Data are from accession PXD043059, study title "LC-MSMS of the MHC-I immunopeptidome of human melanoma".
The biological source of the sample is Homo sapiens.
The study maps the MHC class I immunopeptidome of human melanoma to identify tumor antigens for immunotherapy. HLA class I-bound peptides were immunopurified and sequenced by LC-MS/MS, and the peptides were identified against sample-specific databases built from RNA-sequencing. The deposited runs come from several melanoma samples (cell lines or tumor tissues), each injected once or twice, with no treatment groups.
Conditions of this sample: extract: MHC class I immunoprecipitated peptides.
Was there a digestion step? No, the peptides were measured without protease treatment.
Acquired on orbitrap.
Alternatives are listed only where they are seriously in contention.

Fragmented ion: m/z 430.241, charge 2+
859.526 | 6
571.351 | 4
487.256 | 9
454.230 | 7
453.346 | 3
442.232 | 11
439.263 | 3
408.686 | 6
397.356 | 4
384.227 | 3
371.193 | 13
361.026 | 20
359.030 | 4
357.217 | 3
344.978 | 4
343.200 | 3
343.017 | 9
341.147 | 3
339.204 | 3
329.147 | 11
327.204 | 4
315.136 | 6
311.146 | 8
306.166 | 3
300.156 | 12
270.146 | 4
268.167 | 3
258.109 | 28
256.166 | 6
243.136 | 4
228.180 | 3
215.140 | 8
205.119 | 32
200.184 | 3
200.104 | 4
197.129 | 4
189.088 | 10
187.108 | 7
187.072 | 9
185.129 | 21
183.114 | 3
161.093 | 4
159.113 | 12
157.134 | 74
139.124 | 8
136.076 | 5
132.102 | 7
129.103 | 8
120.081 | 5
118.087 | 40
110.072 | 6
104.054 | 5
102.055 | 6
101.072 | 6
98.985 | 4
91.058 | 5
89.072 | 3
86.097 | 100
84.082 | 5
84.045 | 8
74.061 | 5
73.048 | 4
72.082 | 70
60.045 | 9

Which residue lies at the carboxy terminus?
V (valine).

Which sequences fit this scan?
1. ALAAGMQVV (highly likely)

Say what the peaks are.
* 72.082 = imm. V
* 84.045 = imm. Q-NH3
* 86.097 = imm. L/I
* 101.072 = imm. Q
* 104.054 = imm. M
* 118.087 = y1
* 157.134 = a2
* 185.129 = b2
* 200.104 = int AAG
* 256.166 = b3
* 327.204 = b4
* 384.227 = b5

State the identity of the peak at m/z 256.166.
m/z: 256.166 | Ion: b3 | Description: the first 3 residues (ALA), charge 1+